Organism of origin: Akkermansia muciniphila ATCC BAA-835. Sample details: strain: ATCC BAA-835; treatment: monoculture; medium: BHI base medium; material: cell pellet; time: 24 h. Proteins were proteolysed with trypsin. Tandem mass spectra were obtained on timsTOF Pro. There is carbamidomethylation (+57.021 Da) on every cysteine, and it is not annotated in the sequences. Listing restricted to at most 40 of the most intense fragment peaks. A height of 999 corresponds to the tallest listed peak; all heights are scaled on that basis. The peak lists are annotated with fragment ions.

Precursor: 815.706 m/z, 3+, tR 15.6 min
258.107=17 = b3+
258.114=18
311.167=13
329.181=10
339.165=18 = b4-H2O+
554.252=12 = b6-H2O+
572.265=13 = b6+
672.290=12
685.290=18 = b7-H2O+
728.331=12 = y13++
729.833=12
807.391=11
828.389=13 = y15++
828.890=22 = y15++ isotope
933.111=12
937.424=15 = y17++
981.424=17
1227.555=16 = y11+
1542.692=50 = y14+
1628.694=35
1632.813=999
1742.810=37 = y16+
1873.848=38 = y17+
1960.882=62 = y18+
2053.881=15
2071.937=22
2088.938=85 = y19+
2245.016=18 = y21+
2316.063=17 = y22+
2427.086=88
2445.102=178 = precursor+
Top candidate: EAGVQSMSLSLDGAHESTHDAFR
Estimated probability: 0.99
Formula: C101H157N31O38S
Bonds covered: 11 of 22
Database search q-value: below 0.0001
Organism: Akkermansia muciniphila
Neutral mass: 2444.096 Da
Residues the ladder does not order: L11-D12, G13-R23